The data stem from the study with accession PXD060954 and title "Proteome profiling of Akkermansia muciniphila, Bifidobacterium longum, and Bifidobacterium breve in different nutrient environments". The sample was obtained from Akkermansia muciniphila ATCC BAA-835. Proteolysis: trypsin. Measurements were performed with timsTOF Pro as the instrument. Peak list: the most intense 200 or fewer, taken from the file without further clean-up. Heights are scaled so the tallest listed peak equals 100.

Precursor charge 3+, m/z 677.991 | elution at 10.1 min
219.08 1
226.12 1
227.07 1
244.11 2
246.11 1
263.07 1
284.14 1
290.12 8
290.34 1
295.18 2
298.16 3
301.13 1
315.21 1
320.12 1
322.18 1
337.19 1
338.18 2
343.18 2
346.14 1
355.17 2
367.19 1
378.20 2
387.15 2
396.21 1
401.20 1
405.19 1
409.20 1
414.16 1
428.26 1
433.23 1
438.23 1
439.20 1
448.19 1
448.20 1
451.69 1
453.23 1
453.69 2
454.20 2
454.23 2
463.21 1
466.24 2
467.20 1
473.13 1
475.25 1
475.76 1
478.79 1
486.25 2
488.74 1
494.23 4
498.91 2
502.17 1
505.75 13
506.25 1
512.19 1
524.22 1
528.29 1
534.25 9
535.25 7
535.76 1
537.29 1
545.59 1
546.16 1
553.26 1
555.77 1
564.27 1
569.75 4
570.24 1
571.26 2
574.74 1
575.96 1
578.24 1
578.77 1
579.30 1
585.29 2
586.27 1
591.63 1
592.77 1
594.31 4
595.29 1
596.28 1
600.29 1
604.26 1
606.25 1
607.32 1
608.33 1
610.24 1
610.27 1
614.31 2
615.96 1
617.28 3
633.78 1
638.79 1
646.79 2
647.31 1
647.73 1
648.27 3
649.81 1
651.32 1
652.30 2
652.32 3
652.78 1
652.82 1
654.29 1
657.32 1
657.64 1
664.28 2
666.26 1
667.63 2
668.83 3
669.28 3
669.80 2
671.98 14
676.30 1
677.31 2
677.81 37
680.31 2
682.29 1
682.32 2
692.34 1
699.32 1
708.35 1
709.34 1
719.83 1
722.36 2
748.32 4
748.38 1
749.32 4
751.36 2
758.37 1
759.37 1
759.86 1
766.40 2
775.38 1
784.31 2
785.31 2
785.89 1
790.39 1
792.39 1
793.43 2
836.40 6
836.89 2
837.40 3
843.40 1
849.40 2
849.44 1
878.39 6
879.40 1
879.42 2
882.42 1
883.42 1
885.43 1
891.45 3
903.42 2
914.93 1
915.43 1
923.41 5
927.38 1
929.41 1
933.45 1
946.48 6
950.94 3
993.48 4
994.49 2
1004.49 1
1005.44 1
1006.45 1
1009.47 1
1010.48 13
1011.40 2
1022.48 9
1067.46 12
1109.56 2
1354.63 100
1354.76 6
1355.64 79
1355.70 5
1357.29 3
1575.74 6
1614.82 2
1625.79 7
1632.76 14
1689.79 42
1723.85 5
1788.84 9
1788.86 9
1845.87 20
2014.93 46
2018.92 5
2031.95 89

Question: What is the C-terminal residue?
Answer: Residue: arginine (R).

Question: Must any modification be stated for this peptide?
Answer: Yes, namely oxidation on M13.

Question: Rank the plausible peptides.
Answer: WGVGGGGQSHVPM[Oxidation]TAGPHQR (prob. 99%)

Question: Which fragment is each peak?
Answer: 226.12 (int AGP), 244.11 (b2), 343.18 (b3), 453.69 (b10-NH3^2), 505.75 (y9^2), 537.29 (y4), 553.26 (b7-H2O), 571.26 (b7), 594.31 (y5), 615.96 (y19^3), 633.78 (b13^2), 671.98 (precursor-H2O^3), 682.29 (b8-NH3), 699.32 (b8), 719.83 (b15^2), 748.38 (y7-H2O), 751.36 (y14-NH3^2), 759.86 (y14^2), 766.40 (y7), 836.40 (y17-H2O^2), 836.89 (y17-NH3^2), 849.44 (y8-CH4SO), 914.93 (y19-NH3^2), 915.43 (y19-NH3^2+i), 923.41 (b10), 929.41 (b19^2), 946.48 (y9-CH4SO), 994.49 (a11), 1004.49 (b11-H2O), 1005.44 (b11-NH3), 1006.45 (b11-NH3+i), 1010.48 (y9), 1022.48 (b11), 1109.56 (y10), 1575.74 (y15), 1625.79 (y17-CH4SO), 1632.76 (y16), 1689.79 (y17), 1788.86 (y18), 1845.87 (y19), 2031.95 (precursor)